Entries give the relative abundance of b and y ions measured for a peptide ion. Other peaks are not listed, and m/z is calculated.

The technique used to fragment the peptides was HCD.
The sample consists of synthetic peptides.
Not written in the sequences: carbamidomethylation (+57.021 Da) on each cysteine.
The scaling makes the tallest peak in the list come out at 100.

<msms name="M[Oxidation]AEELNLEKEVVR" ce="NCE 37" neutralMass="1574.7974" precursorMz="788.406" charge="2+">
<ms2>
  <pt mz="175.119" intensity="41" annotation="y1"/>
  <pt mz="219.080" intensity="74" annotation="b2"/>
  <pt mz="274.187" intensity="15" annotation="y2"/>
  <pt mz="348.122" intensity="52" annotation="b3"/>
  <pt mz="373.256" intensity="32" annotation="y3"/>
  <pt mz="436.764" intensity="2" annotation="y7^2+"/>
  <pt mz="477.165" intensity="24" annotation="b4"/>
  <pt mz="493.785" intensity="9" annotation="y8^2+"/>
  <pt mz="502.298" intensity="30" annotation="y4"/>
  <pt mz="550.327" intensity="11" annotation="y9^2+"/>
  <pt mz="590.249" intensity="4" annotation="b5"/>
  <pt mz="614.848" intensity="8" annotation="y10^2+"/>
  <pt mz="630.393" intensity="56" annotation="y5"/>
  <pt mz="679.370" intensity="8" annotation="y11^2+"/>
  <pt mz="704.292" intensity="2" annotation="b6"/>
  <pt mz="714.888" intensity="7" annotation="y12^2+"/>
  <pt mz="759.436" intensity="62" annotation="y6"/>
  <pt mz="817.376" intensity="2" annotation="b7"/>
  <pt mz="872.520" intensity="54" annotation="y7"/>
  <pt mz="986.563" intensity="100" annotation="y8"/>
  <pt mz="1099.647" intensity="61" annotation="y9"/>
  <pt mz="1228.690" intensity="46" annotation="y10"/>
  <pt mz="1357.732" intensity="30" annotation="y11"/>
  <pt mz="1428.769" intensity="9" annotation="y12"/>
</ms2>
</msms>

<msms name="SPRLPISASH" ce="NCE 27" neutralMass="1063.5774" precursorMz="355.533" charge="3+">
<ms2>
  <pt mz="156.077" intensity="45" annotation="y1"/>
  <pt mz="157.577" intensity="1" annotation="y3^2+"/>
  <pt mz="171.100" intensity="1" annotation="b3^2+"/>
  <pt mz="185.092" intensity="1" annotation="b2"/>
  <pt mz="201.093" intensity="2" annotation="y4^2+"/>
  <pt mz="227.642" intensity="12" annotation="b4^2+"/>
  <pt mz="243.109" intensity="30" annotation="y2"/>
  <pt mz="276.169" intensity="34" annotation="b5^2+"/>
  <pt mz="306.161" intensity="3" annotation="y6^2+"/>
  <pt mz="314.146" intensity="9" annotation="y3"/>
  <pt mz="332.711" intensity="1" annotation="b6^2+"/>
  <pt mz="341.193" intensity="13" annotation="b3"/>
  <pt mz="376.227" intensity="1" annotation="b7^2+"/>
  <pt mz="401.178" intensity="68" annotation="y4"/>
  <pt mz="411.745" intensity="1" annotation="b8^2+"/>
  <pt mz="440.754" intensity="3" annotation="y8^2+"/>
  <pt mz="454.277" intensity="100" annotation="b4"/>
  <pt mz="489.280" intensity="8" annotation="y9^2+"/>
  <pt mz="514.262" intensity="8" annotation="y5"/>
  <pt mz="551.330" intensity="2" annotation="b5"/>
  <pt mz="611.315" intensity="1" annotation="y6"/>
  <pt mz="664.414" intensity="3" annotation="b6"/>
  <pt mz="724.399" intensity="1" annotation="y7"/>
  <pt mz="751.446" intensity="1" annotation="b7"/>
  <pt mz="822.483" intensity="1" annotation="b8"/>
</ms2>
</msms>

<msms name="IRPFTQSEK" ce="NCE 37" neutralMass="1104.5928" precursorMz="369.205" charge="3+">
<ms2>
  <pt mz="147.113" intensity="100" annotation="y1"/>
  <pt mz="270.192" intensity="81" annotation="b2"/>
  <pt mz="276.155" intensity="22" annotation="y2"/>
  <pt mz="363.187" intensity="67" annotation="y3"/>
  <pt mz="367.245" intensity="4" annotation="b3"/>
  <pt mz="491.246" intensity="6" annotation="y4"/>
  <pt mz="514.314" intensity="81" annotation="b4"/>
  <pt mz="592.294" intensity="5" annotation="y5"/>
  <pt mz="615.361" intensity="4" annotation="b5"/>
</ms2>
</msms>

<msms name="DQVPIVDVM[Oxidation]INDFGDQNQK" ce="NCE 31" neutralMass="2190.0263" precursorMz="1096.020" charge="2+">
<ms2>
  <pt mz="147.113" intensity="6" annotation="y1"/>
  <pt mz="244.093" intensity="100" annotation="b2"/>
  <pt mz="343.161" intensity="28" annotation="b3"/>
  <pt mz="389.214" intensity="8" annotation="y3"/>
  <pt mz="517.273" intensity="11" annotation="y4"/>
  <pt mz="553.298" intensity="7" annotation="b5"/>
  <pt mz="652.366" intensity="8" annotation="b6"/>
  <pt mz="689.321" intensity="18" annotation="y6"/>
  <pt mz="836.390" intensity="22" annotation="y7"/>
  <pt mz="866.462" intensity="5" annotation="b8"/>
  <pt mz="924.943" intensity="29" annotation="y16^2+"/>
  <pt mz="951.417" intensity="12" annotation="y8"/>
  <pt mz="1065.460" intensity="27" annotation="y9"/>
  <pt mz="1178.544" intensity="16" annotation="y10"/>
  <pt mz="1325.579" intensity="15" annotation="y11"/>
  <pt mz="1424.647" intensity="14" annotation="y12"/>
  <pt mz="1539.674" intensity="19" annotation="y13"/>
  <pt mz="1638.743" intensity="13" annotation="y14"/>
  <pt mz="1848.880" intensity="7" annotation="y16"/>
</ms2>
</msms>

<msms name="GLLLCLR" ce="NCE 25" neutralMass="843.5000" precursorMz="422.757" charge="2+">
<ms2>
  <pt mz="171.113" intensity="28" annotation="b2"/>
  <pt mz="175.119" intensity="4" annotation="y1"/>
  <pt mz="281.163" intensity="2" annotation="y4^2+"/>
  <pt mz="284.197" intensity="20" annotation="b3"/>
  <pt mz="288.203" intensity="5" annotation="y2"/>
  <pt mz="337.705" intensity="22" annotation="y5^2+"/>
  <pt mz="394.247" intensity="1" annotation="y6^2+"/>
  <pt mz="397.281" intensity="2" annotation="b4"/>
  <pt mz="448.234" intensity="63" annotation="y3"/>
  <pt mz="557.312" intensity="1" annotation="b5"/>
  <pt mz="561.318" intensity="100" annotation="y4"/>
  <pt mz="674.402" intensity="93" annotation="y5"/>
</ms2>
</msms>

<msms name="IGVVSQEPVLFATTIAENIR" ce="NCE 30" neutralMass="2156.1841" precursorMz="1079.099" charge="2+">
<ms2>
  <pt mz="270.181" intensity="35" annotation="b3"/>
  <pt mz="369.250" intensity="9" annotation="b4"/>
  <pt mz="602.326" intensity="12" annotation="y5"/>
  <pt mz="713.383" intensity="18" annotation="b7"/>
  <pt mz="715.410" intensity="9" annotation="y6"/>
  <pt mz="917.505" intensity="15" annotation="y8"/>
  <pt mz="988.542" intensity="24" annotation="y9"/>
  <pt mz="1135.611" intensity="27" annotation="y10"/>
  <pt mz="1248.695" intensity="16" annotation="y11"/>
  <pt mz="1444.816" intensity="100" annotation="y13"/>
  <pt mz="1573.858" intensity="25" annotation="y14"/>
  <pt mz="1788.949" intensity="12" annotation="y16"/>
</ms2>
</msms>

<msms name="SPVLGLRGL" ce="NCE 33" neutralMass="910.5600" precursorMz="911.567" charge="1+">
<ms2>
  <pt mz="185.092" intensity="22" annotation="b2"/>
  <pt mz="284.160" intensity="100" annotation="b3"/>
  <pt mz="345.224" intensity="21" annotation="y3"/>
  <pt mz="397.245" intensity="44" annotation="b4"/>
  <pt mz="454.266" intensity="55" annotation="b5"/>
  <pt mz="458.309" intensity="11" annotation="y4"/>
  <pt mz="515.330" intensity="21" annotation="y5"/>
  <pt mz="567.350" intensity="37" annotation="b6"/>
  <pt mz="628.414" intensity="18" annotation="y6"/>
  <pt mz="723.451" intensity="89" annotation="b7"/>
  <pt mz="727.482" intensity="9" annotation="y7"/>
  <pt mz="780.473" intensity="18" annotation="b8"/>
  <pt mz="824.535" intensity="11" annotation="y8"/>
</ms2>
</msms>

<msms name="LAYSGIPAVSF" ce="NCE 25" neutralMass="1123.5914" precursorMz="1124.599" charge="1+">
<ms2>
  <pt mz="166.086" intensity="1" annotation="y1"/>
  <pt mz="185.128" intensity="1" annotation="b2"/>
  <pt mz="253.118" intensity="1" annotation="y2"/>
  <pt mz="348.192" intensity="1" annotation="b3"/>
  <pt mz="352.187" intensity="4" annotation="y3"/>
  <pt mz="423.224" intensity="1" annotation="y4"/>
  <pt mz="435.224" intensity="1" annotation="b4"/>
  <pt mz="492.245" intensity="15" annotation="b5"/>
  <pt mz="520.277" intensity="100" annotation="y5"/>
  <pt mz="605.329" intensity="23" annotation="b6"/>
  <pt mz="633.361" intensity="2" annotation="y6"/>
  <pt mz="690.382" intensity="1" annotation="y7"/>
  <pt mz="702.382" intensity="2" annotation="b7"/>
  <pt mz="773.419" intensity="5" annotation="b8"/>
  <pt mz="777.414" intensity="1" annotation="y8"/>
  <pt mz="872.488" intensity="12" annotation="b9"/>
  <pt mz="940.477" intensity="2" annotation="y9"/>
  <pt mz="959.520" intensity="2" annotation="b10"/>
</ms2>
</msms>

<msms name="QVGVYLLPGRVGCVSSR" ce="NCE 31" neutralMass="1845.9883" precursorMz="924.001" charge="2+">
<ms2>
  <pt mz="175.119" intensity="100" annotation="y1"/>
  <pt mz="228.134" intensity="66" annotation="b2"/>
  <pt mz="285.156" intensity="76" annotation="b3"/>
  <pt mz="349.183" intensity="14" annotation="y3"/>
  <pt mz="384.224" intensity="50" annotation="b4"/>
  <pt mz="537.777" intensity="55" annotation="y10^2+"/>
  <pt mz="547.287" intensity="20" annotation="b5"/>
  <pt mz="594.319" intensity="14" annotation="y11^2+"/>
  <pt mz="660.372" intensity="27" annotation="b6"/>
  <pt mz="665.304" intensity="49" annotation="y6"/>
  <pt mz="732.393" intensity="57" annotation="y13^2+"/>
  <pt mz="764.372" intensity="18" annotation="y7"/>
  <pt mz="773.456" intensity="25" annotation="b7"/>
  <pt mz="810.438" intensity="83" annotation="y15^2+"/>
  <pt mz="859.972" intensity="24" annotation="y16^2+"/>
  <pt mz="1074.547" intensity="80" annotation="y10"/>
</ms2>
</msms>